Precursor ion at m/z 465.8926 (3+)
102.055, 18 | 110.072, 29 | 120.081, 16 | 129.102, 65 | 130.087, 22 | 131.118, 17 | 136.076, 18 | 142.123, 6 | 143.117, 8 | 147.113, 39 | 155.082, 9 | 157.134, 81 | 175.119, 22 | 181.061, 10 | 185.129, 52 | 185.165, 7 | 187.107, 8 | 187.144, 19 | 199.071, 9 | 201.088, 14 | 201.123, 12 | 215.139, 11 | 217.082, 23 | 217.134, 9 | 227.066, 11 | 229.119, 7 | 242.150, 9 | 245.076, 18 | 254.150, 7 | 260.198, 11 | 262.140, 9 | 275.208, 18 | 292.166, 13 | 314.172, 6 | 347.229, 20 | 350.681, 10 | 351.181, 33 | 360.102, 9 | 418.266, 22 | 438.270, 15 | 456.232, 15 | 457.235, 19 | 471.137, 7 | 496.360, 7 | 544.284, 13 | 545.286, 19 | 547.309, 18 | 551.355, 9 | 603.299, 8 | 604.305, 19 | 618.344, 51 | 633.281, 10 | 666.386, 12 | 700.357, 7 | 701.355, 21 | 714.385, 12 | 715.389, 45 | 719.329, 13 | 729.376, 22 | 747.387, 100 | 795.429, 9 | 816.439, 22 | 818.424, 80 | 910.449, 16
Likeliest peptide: LQDEDEDLYKK [90%]
Modifications: none
Calculated monoisotopic mass: 1394.6565 Da
Precursor mass error: -0.4 ppm
Cleavages seen: 8 of 10
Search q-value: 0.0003
Source protein: Large ribosomal subunit protein uL18 (DPMN_151457, A0A9D4J6Z2)
Protein positions: 211-221
Peak labels: [(102.06, "imm E"), (129.10, "y1-H2O"), (130.09, "y1-NH3"), (136.08, "imm Y"), (147.11, "y1"), (242.15, "b2"), (275.21, "y2"), (438.27, "y3"), (551.36, "y4"), (633.28, "y10-NH3++"), (666.39, "y5"), (795.43, "y6"), (910.45, "y7")]

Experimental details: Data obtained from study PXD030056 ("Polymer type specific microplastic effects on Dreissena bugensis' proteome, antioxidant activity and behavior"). Sample species: Dreissena rostriformis bugensis. Sample conditions: material: digestive gland. Proteins were digested with trypsin. Note that the instrument was Q Exactive HF-X.